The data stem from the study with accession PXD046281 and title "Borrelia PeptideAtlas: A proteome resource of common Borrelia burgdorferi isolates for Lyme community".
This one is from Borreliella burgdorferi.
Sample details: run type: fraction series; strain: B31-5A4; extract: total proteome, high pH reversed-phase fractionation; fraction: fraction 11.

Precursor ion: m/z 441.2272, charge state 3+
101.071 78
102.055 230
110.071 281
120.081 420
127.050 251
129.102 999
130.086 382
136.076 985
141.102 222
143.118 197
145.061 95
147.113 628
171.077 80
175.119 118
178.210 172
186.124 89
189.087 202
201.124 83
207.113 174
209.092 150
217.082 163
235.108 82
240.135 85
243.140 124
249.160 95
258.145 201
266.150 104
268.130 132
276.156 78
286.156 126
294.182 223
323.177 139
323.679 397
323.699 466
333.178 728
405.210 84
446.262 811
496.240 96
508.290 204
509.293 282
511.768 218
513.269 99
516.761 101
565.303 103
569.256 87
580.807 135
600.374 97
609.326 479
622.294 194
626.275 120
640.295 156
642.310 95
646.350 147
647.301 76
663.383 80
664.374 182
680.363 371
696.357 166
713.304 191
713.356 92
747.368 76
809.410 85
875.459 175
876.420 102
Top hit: no reliable match
Neutral mass: 1320.660 Da